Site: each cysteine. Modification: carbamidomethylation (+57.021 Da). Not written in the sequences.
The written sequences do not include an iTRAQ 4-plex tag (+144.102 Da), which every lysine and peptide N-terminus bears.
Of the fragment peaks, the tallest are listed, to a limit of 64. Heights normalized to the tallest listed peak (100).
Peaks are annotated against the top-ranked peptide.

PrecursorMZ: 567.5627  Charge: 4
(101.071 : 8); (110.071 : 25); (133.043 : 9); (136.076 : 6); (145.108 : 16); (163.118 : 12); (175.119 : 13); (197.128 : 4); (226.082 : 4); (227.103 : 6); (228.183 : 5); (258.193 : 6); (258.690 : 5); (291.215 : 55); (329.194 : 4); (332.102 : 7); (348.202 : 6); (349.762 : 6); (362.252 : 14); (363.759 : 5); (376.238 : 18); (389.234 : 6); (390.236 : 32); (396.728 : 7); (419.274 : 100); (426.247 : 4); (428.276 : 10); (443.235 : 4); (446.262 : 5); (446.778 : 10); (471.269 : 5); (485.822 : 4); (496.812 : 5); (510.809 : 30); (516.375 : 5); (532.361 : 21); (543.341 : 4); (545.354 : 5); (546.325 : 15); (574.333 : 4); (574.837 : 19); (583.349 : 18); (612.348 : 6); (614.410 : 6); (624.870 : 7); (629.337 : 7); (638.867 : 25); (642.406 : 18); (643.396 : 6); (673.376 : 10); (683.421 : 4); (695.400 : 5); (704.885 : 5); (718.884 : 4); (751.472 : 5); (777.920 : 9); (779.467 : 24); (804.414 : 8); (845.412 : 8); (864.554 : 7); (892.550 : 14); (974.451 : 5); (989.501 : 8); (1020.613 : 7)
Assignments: y1+ (291.22) | y2+ (362.25) | y3+ (419.27) | y4+ (532.36) | b3+ (543.34) | b4+ (642.41) | b5+ (779.47) | b5++ (390.24) | b6+ (892.55) | b6++ (446.78) | b7+ (1020.61) | b7++ (510.81) | b8++ (546.33) | b9++ (574.84) | b10++ (638.87) | b10+++ (426.25) | b11++ (718.88) | b13++ (804.41) | y5-NH3+ (643.40) | a4+ (614.41) | a5+ (751.47) | a6+ (864.55) | internal CGN (332.10) | immonium Q (101.07) | immonium H (110.07) | immonium C(cam) (133.04) | cleaved tag (145.11)
Rank 1: REIVHIQAGQCGNQIGAK
P(correct): 0.50
Could also be: REIVHLQAGQCGNQIGAK (prob. 0.50)
The I/L forms fit the peaks equally well.
Neutral mass: 2266.222 Da

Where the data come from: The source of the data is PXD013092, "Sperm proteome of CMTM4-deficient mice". Organism of origin: Mus musculus. Experimental condition: material: sperm; itraq mix: Cmtm4 knockout and wild type. The protein sample was treated with trypsin for digestion. Instrument of acquisition: Q Exactive.